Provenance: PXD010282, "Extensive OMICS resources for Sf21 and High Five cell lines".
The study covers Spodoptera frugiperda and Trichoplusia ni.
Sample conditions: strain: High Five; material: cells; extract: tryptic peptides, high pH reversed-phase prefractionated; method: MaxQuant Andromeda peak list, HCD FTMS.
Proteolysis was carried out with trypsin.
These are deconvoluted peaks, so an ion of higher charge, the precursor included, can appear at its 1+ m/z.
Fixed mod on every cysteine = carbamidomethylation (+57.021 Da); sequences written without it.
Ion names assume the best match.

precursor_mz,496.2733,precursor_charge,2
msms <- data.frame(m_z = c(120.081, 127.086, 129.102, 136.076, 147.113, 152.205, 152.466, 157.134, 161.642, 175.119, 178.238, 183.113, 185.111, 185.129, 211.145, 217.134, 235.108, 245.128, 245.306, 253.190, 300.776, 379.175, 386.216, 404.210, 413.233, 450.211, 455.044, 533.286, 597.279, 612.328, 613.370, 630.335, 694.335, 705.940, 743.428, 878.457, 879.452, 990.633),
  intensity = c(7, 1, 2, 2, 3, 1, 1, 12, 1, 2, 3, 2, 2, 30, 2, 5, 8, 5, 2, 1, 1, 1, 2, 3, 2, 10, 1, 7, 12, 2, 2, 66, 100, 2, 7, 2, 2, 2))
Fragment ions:
- y1 +R, 175.119
- y3 +GM[+15.9949], 379.175
- y4 +A, 450.211
- y5 +F, 597.279
- y6 +P, 694.335
- y7²⁺ +L, 404.210
- y8 +A, 878.457
- b2 +LA, 185.129
- b6, 613.370
- y4-CH4SO, 386.216
- y5-CH4SO, 533.286
- y6-CH4SO, 630.335
- a2, 157.134
- int. LP, 211.145
- int. PF-CO, 217.134
- int. PF, 245.128
- imm F, 120.081
Possible peptides: {"LALPFAGM[+15.9949]R": "secure, 99%"}
Formula: C45H74N12O11S | Monoisotopic mass: 990.5321 Da | Error: -0.0 ppm | Intensity explained: 85% | Bond coverage: 7 of 8 | Precursor neutral mass: 990.532 Da | Residues whose order the peaks leave open: G7-M8